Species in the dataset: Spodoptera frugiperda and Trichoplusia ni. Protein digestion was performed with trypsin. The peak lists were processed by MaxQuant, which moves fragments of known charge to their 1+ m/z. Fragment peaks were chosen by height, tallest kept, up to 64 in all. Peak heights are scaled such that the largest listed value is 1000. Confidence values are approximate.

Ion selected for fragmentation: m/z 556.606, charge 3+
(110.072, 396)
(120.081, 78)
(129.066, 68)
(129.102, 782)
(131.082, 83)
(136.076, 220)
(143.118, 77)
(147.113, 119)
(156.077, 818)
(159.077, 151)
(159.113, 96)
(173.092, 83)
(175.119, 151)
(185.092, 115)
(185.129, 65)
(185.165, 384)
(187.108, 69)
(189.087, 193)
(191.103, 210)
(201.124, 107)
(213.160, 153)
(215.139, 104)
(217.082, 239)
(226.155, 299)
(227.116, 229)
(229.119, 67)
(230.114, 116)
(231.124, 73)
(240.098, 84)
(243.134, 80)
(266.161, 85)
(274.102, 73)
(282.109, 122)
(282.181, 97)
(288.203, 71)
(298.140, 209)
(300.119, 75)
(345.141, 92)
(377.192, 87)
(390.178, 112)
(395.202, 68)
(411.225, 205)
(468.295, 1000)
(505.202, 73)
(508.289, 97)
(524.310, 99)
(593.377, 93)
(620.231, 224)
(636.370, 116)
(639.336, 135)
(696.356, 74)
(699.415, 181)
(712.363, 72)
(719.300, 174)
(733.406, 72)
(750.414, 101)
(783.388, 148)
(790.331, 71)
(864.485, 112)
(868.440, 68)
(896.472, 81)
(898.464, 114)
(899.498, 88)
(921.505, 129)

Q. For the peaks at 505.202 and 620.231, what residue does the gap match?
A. The separation is 115.029, consistent with aspartate (D) at residue mass 115.027.

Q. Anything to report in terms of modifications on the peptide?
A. Negative.

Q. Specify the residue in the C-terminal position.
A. Residue: histidine (H).

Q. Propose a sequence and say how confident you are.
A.
1. KHEILEQAVDDYAH | 99%

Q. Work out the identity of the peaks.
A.
y1	156.077
y2	227.116
y3	390.178
y4	505.202
y5	620.231
y6	719.300
y7	790.331
b2	266.161
b3	395.202
b4	508.289
b6	750.414
b3-H2O	377.192
imm H	110.072
imm Y	136.076

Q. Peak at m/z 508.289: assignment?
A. The annotation at m/z 508.289 is b4, which stands for the first 4 residues (KHEI), charge 1+.

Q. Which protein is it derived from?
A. Spectrin beta chain, non-erythrocytic 2 (LOC118267743, A0A9R0DMT1, Spodoptera frugiperda), residues 1633 to 1646 (shared; other genes: 2).

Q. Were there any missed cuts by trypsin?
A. 1, located after K1.